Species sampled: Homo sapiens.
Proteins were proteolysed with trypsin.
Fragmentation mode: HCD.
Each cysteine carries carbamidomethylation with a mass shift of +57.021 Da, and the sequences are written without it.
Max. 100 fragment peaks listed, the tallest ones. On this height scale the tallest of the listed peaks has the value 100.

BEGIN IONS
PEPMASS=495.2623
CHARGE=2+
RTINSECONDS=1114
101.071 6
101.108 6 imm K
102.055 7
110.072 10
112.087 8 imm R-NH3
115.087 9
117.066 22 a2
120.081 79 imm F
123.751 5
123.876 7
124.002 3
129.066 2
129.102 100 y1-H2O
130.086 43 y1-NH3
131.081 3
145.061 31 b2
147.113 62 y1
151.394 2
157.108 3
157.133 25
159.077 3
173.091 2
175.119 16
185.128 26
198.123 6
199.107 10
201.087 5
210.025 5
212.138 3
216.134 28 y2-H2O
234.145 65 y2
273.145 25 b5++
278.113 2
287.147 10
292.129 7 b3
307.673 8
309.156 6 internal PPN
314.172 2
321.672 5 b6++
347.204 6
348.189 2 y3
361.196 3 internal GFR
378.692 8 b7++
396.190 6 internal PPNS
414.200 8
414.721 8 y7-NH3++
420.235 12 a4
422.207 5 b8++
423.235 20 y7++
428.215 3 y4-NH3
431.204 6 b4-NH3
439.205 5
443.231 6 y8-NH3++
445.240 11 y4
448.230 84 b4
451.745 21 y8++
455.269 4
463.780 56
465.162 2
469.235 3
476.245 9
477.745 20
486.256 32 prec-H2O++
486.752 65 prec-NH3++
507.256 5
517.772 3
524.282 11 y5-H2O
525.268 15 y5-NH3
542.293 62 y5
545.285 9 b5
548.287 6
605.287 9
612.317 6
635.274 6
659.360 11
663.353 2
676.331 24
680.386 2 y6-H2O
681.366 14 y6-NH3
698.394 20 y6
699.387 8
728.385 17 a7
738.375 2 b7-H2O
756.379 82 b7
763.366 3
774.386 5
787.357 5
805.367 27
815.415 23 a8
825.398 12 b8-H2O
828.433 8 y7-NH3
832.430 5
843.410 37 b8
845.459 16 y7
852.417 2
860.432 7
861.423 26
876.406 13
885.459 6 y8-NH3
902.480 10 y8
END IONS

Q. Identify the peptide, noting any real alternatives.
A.
#1 SGFRPPNSK	0.99